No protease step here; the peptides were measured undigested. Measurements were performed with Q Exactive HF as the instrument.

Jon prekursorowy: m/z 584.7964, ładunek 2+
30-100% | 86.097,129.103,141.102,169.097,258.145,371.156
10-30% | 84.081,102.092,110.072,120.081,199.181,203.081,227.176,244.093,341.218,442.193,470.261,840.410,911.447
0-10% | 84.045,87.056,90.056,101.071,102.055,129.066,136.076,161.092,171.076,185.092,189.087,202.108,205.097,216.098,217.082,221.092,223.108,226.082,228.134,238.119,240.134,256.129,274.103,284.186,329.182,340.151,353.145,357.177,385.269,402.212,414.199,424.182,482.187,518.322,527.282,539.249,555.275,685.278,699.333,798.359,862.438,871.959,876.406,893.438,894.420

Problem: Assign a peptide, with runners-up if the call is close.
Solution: {"ILNEPSADAPAA": "high, 99%"}

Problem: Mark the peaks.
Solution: 258.145 is y3; 371.156 is internal-PSAD; 86.097 is imm(L/I); 442.193 is internal-PSADA; 911.447 is b9; 840.410 is b8; 199.181 is a2; 470.261 is b4; 341.218 is b3; 227.176 is b2; 329.182 is y4; 894.420 is b9-NH3; 161.092 is y2; 256.129 is internal-PSA; 90.056 is y1; 357.177 is internal-LNE; 240.134 is y3-H2O; 87.056 is imm(N); 274.103 is internal-SAD; 84.045 is imm(E-H2O); 238.119 is internal-PSA-H2O; 102.055 is imm(E); 699.333 is y8; 893.438 is b9-H2O; 539.249 is internal-PSADAP